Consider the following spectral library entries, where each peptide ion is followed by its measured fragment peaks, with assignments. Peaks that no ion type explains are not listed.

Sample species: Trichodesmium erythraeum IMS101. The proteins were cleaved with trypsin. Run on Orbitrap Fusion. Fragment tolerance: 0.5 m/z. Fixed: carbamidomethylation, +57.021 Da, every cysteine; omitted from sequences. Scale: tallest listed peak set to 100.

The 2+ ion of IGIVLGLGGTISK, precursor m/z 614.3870
143.09 28 a2
147.10 10 y1
171.10 51 b2
234.10 20 y2
256.06 8 a3
284.14 100 b3
347.18 16 y3
355.19 17 a4
383.19 11 b4
562.23 28 y6
675.33 10 y7
732.31 91 y8
733.33 19 y8 iso1
845.38 53 y9
846.40 14 y9 iso1
944.43 40 y10
945.42 22 y10 iso1
1114.54 10 y12
Assignment confidence: firm

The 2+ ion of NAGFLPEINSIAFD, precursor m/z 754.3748
157.99 26 a2
186.00 100 b2
243.00 52 b3
281.04 94 y2
362.12 32 a4
390.09 62 b4
486.18 21 b5-NH3
503.21 34 b5
600.29 26 b6
711.31 19 b7-H2O
712.24 20 b7-NH3
729.33 33 b7
842.32 24 b8
1025.37 23 b10-H2O
Assignment confidence: firm